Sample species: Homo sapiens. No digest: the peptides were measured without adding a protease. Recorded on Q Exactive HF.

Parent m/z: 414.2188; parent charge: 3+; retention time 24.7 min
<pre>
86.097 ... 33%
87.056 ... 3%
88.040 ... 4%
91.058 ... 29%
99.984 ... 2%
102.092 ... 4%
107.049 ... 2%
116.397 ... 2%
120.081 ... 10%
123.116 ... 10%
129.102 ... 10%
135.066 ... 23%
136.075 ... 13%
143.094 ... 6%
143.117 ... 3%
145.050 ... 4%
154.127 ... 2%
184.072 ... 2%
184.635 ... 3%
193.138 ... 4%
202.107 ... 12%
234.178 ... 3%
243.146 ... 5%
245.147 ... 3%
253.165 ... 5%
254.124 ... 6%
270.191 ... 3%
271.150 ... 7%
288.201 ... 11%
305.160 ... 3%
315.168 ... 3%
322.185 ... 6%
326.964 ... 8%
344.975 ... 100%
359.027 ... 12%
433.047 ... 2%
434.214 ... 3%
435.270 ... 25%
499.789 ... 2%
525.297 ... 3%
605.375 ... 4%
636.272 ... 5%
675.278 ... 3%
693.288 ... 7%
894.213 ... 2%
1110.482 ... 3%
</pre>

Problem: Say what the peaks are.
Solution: 322.185 y2, 435.270 y3, 605.375 y5, 271.150 b2, 434.214 b3, 636.272 b5, 693.288 b6, 305.160 y2-NH3, 254.124 b2-NH3, 675.278 b6-H2O, 87.056 a1, 86.097 imm. L/I, 88.040 imm. D, 120.081 imm. F, 136.075 imm. Y

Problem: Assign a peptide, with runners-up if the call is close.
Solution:
#1 NRYSDGLLRF (0.99)